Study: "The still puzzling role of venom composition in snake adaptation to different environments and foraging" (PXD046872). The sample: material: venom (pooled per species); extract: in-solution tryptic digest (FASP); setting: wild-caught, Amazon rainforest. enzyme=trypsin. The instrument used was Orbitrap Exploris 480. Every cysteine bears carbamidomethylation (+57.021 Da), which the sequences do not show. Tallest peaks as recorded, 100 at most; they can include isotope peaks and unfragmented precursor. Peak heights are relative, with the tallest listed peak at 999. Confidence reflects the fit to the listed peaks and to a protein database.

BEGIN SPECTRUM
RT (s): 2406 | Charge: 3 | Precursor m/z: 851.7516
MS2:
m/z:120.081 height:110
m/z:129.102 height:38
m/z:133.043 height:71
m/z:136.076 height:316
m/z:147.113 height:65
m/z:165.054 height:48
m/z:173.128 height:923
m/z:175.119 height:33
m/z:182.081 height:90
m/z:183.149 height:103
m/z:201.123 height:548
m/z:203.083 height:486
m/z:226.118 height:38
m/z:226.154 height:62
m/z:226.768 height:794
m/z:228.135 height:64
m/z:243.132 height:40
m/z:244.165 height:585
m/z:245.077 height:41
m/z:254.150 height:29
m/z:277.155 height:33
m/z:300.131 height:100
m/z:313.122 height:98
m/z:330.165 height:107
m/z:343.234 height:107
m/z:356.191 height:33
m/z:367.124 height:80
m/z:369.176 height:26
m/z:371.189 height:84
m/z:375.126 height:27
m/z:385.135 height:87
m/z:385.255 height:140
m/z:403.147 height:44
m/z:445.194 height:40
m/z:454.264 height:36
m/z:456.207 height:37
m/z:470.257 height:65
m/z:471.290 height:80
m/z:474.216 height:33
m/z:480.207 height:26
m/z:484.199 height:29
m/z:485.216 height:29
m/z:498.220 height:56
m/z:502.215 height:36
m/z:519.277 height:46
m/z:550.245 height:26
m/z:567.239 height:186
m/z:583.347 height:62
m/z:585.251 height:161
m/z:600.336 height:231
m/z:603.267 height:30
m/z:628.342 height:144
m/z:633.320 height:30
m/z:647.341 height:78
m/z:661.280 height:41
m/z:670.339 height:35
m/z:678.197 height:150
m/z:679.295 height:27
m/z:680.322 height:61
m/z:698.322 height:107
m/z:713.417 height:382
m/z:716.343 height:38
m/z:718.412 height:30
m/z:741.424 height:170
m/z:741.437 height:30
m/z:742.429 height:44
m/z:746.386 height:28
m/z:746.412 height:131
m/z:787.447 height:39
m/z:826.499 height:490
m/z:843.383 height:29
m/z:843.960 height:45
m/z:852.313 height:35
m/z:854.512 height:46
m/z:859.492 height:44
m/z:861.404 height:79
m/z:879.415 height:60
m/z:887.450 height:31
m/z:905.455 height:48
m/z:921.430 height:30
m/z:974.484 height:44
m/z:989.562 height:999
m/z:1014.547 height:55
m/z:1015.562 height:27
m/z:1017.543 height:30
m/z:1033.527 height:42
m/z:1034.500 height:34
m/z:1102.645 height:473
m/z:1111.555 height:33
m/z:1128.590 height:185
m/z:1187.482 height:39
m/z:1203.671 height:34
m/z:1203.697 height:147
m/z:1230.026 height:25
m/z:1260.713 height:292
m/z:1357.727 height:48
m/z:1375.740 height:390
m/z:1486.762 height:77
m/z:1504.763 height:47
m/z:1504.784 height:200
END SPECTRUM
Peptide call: LNQYSSDLINNYNCLLNEPLR
P(correct): 90%
PTMs: only the fixed ones
Molecular formula: C110H173N31O37S
Precursor error: +0.0 ppm
Bond coverage: 12 of 20
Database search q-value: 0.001
Neutral mass: 2552.233 Da
Cleavage: one end was not made by the enzyme
Residues the ladder does not order: L1-N2, Y4-S5, S6-L8, N10-Y12, N17-E18, P19-L20
Peak identities:
  136.076 imm(Y)
  1128.590 y9
  741.424 y6
  628.342 y5
  385.255 y3
  133.043 imm(C(cam))
  228.135 b2
  1014.547 y8
  854.512 y7
  742.429 y6 M+1
  974.484 y16 2+
  1034.500 b9
  175.119 y1
  356.191 b3
  1111.555 y9-NH3
  921.430 b8